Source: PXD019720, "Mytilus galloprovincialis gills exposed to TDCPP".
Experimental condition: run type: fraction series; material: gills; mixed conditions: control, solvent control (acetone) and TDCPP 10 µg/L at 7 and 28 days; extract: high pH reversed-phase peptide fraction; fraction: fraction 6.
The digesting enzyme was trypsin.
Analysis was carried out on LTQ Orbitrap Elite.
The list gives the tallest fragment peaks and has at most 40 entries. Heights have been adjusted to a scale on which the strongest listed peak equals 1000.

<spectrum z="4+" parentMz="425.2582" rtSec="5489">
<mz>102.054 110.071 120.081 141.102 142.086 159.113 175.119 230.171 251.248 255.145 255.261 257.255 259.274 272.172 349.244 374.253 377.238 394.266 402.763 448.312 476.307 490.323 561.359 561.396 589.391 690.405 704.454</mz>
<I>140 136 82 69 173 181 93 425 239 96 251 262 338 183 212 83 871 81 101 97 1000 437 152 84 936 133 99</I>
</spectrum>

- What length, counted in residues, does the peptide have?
  The peptide is 10 residues long.

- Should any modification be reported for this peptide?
  Yes, a TMT 6/10/11-plex tag on the N-terminus and a TMT 6/10/11-plex tag on K7.

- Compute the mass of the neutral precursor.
  Evaluating 4 × (m/z − 1.00728) gives 1697.004 Da.

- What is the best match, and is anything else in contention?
  [TMT6plex]-FIAEELK[TMT6plex]HPR
Certainty: confident

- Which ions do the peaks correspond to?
  Imm-E 102.054, Imm-H 110.071, Imm-F 120.081, y(1)+ 175.119, whole tag 230.171, y(2)-NH3+ 255.145, y(2)+ 272.172, a(1)+ 349.244, b(1)+ 377.238, b(2)+ 490.323, b(3)+ 561.359, b(4)+ 690.405